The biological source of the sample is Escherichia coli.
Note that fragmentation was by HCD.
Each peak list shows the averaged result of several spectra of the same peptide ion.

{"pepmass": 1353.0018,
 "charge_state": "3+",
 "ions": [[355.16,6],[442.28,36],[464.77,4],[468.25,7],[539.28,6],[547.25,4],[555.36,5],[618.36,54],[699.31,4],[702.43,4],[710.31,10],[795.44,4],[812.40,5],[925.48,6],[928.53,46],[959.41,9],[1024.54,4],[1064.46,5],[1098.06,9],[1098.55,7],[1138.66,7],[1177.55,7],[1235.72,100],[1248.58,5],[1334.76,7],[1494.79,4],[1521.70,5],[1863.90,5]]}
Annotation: y4 at 442.28; y5 +L at 555.36; y6 +F at 702.43; y8 +PE at 928.53; y8++ at 464.77; y10 +PL at 1138.66; y11 +P at 1235.72; y11++ at 618.36; y12 +V at 1334.76; y20++ at 1098.06; b5 at 547.25; b6 +Y at 710.31; b9 +PQE at 1064.46; b10 +I at 1177.55; b11 +A at 1248.58; b13 +C(+57.02)I at 1521.70; int. PQE at 355.16; int. PQEI at 468.25; int. PQEIA at 539.28; int. PQEIAC(+57.02) at 699.31; y20++ 13C at 1098.55
Potential peptides:
- AAFEQYPQEIAC(+57.02)IIVEPVAGN(+0.98)M(+15.99)NC(+57.02)VPPLPEFLPGLR (weak)
- AAFEQYPQEIAC(+57.02)IIVEPVAGNM(+15.99)N(+0.98)C(+57.02)VPPLPEFLPGLR (weak)
Organism: Escherichia coli